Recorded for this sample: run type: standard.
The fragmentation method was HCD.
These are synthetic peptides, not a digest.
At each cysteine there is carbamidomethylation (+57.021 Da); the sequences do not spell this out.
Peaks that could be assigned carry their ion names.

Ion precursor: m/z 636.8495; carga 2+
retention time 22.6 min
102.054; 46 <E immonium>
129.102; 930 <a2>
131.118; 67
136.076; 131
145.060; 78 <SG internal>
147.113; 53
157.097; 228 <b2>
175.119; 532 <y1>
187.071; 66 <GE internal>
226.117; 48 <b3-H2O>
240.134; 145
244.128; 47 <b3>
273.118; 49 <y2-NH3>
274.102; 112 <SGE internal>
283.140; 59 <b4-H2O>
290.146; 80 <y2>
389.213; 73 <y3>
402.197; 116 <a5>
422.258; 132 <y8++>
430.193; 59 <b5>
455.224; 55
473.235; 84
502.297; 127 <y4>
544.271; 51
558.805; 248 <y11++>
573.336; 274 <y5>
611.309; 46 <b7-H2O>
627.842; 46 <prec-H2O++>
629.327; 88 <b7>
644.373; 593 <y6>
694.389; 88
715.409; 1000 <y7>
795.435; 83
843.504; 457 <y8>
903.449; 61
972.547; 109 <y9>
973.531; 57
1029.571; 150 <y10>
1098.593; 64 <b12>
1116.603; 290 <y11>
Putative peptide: GVSGEKAAALVDR
P(correct): 99%
Mass error: +0.9 ppm; Matched intensity: 88%; Cleavages seen: 11 of 12; Neutral mass: 1271.684 Da; Stretches of unproven order: G1-V2